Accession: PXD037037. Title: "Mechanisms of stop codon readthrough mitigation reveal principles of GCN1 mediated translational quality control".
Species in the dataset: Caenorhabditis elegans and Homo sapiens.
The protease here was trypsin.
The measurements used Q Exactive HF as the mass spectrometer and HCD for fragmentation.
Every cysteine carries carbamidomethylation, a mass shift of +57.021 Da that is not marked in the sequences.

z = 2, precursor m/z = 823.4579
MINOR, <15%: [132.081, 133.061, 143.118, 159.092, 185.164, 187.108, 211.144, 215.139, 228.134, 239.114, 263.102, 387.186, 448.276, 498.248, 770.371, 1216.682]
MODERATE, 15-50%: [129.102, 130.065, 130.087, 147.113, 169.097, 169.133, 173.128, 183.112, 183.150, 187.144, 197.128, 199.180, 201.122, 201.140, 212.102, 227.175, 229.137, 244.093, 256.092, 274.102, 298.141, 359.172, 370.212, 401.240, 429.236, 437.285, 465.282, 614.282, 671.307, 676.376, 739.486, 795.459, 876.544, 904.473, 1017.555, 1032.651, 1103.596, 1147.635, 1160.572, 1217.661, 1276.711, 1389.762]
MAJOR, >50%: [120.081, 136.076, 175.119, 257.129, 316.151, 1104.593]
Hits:
- ISDLISINNN[Deamidated]LTSIK	weak, 60%
- ISDLISINN[Deamidated]NLTSIK	very weak, 20%
- ISDLISIN[Deamidated]NNLTSIK	very weak, 15%
The site of the modification is ambiguous.
Protein: Paramyosin (unc-15, P10567)
Labelled peaks, assuming the first:
ion	m/z
y1-H2O	129.10
y1-NH3	130.09
y1	147.11
a2	173.13
b2-H2O	183.11
b2	201.12
b3-H2O	298.14
b3	316.15
a4	401.24
b4	429.24
y4	448.28
y6	676.38
y8	904.47
y9	1017.56
y10	1104.59
y11	1217.66